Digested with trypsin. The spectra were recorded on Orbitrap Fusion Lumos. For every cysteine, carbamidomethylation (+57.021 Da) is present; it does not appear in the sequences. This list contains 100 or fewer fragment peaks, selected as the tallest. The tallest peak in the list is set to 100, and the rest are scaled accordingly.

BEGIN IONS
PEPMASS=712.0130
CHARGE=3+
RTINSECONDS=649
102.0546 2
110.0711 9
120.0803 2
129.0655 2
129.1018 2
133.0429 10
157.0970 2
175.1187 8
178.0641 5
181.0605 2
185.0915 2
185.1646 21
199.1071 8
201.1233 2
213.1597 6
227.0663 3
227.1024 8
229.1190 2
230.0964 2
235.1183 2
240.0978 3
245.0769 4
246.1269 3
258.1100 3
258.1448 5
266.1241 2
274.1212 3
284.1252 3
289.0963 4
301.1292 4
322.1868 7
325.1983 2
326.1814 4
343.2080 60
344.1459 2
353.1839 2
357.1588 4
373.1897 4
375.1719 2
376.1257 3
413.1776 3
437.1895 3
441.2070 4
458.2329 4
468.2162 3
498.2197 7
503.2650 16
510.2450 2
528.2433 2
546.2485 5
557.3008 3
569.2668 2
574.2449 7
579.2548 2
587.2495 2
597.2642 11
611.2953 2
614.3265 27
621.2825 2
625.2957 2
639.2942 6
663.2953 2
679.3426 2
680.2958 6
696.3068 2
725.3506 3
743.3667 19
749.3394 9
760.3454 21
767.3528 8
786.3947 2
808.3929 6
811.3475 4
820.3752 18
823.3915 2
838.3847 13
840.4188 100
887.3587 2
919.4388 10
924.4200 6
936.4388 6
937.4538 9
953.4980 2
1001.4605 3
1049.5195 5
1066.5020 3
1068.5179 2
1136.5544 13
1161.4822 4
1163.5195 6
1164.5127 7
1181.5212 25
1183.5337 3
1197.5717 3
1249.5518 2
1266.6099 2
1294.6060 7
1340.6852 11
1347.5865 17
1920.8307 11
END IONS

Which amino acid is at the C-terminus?
Arginine (R)

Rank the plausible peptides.
1. EQLMHQAVEDLPEGVDPAR, secure, 99%

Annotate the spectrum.
840.4188 (y_8) | 343.2080 (y_3) | 614.3265 (y_6) | 1181.5212 (b_10) | 743.3667 (y_7) | 820.3752 (b_7-H2O) | 838.3847 (b_7) | 919.4388 (b_8-H2O) | 749.3394 (b_6-H2O) | 110.0711 (imm(H)) | 937.4538 (b_8) | 175.1187 (y_1) | 767.3528 (b_6) | 199.1071 (internal-PE-CO) | 227.1024 (internal-PE) | 1294.6060 (b_11) | 498.2197 (internal-PEGVD) | 1164.5127 (b_10-NH3) | 936.4388 (b_17-NH3^2) | 808.3929 (y_15-NH3^2) | 1163.5195 (b_10-H2O) | 639.2942 (b_5) | 326.1814 (y_3-NH3) | 458.2329 (y_4) | 373.1897 (internal-QLM) | 245.0769 (internal-ED) | 441.2070 (y_4-NH3) | 240.0978 (b_2-H2O) | 725.3506 (y_7-H2O) | 557.3008 (y_5) | 284.1252 (internal-PEG) | 227.0663 (internal-ED-H2O) | 258.1100 (b_2) | 1197.5717 (y_11) | 1066.5020 (b_9) | 344.1459 (internal-VED) | 1068.5179 (y_10) | 266.1241 (internal-HQ) | 621.2825 (b_5-H2O) | 353.1839 (b_3-H2O) | 102.0546 (a_1) | 375.1719 (b_6-H2O^2) | 201.1233 (internal-VE-CO) | 510.2450 (internal-QLMH) | 953.4980 (y_9) | 129.1018 (internal-GV-CO) | 611.2953 (a_5) | 157.0970 (internal-GV) | 823.3915 (y_8-NH3) | 325.1983 (y_3-H2O) | 229.1190 (internal-VE) | 1266.6099 (a_11)

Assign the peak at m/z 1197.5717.
Ion y_11 is the peak at m/z 1197.5717: the last 11 residues (EDLPEGVDPAR), charge 1+.

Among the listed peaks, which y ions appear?
y1, y3, y4, y5, y6, y7, y8, y9, y10 and y11.

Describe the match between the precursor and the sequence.
Calculation gives m/z 712.0126, hence an error of +0.5 ppm.